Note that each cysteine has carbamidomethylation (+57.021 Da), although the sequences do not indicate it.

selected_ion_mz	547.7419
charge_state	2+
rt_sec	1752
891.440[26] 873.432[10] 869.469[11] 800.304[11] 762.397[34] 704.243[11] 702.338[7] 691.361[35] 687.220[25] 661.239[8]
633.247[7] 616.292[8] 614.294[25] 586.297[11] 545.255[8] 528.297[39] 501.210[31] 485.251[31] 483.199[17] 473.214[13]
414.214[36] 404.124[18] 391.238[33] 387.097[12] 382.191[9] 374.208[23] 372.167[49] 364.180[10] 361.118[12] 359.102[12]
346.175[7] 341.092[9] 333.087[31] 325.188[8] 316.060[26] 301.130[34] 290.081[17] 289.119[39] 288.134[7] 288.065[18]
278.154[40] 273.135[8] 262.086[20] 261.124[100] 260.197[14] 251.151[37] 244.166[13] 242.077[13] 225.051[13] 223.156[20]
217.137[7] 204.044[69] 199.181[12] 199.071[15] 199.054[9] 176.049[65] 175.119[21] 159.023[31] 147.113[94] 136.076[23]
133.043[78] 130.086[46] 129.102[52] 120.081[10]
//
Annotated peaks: y1 +K = 147.11, y2 +M = 278.15, y3 +L = 391.24, y4 +H = 528.30, y5 +Y = 691.36, y6 +A = 762.40, y7 +E = 891.44, b1 +[Carbamyl]-C = 204.04, b2 +E = 333.09, b3 +A = 404.12, b5 +YH = 704.24, y1-H2O = 129.10, y1-NH3 = 130.09, y2-NH3 = 261.12, y3-NH3 = 374.21, y7-H2O = 873.43, a1 = 176.05, internal HL-CO = 223.16, internal HL = 251.15, internal YH-CO = 273.14, internal YH = 301.13, internal AYH = 372.17, internal HLM = 382.19, internal YHL = 414.21, internal AYHL = 485.25, internal EAYH = 501.21, internal YHLM = 545.26, imm(C(cam)) = 133.04, imm(Y) = 136.08
Candidate sequences:
- [Carbamyl]-CEAYHLMK, 99%
PTMs: carbamylation on the N-terminus; Molecular formula: C46H71N13O14S2; Backbone bonds with an ion: 7 of 7; Precursor neutral mass: 1093.469 Da; Order not shown by the fragments: none

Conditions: Biological source: Homo sapiens. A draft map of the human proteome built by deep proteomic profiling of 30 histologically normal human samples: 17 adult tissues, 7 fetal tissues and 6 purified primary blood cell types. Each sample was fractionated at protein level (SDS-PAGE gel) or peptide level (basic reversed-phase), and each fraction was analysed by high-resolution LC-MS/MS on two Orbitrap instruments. Experimental condition: clinical group: histologically normal; time: adult; material: monocytes; extract: basic reversed-phase peptide fractionation; method: basic reversed-phase fractionation, LTQ Orbitrap Elite; fraction: 20. Method used for fragmentation: HCD.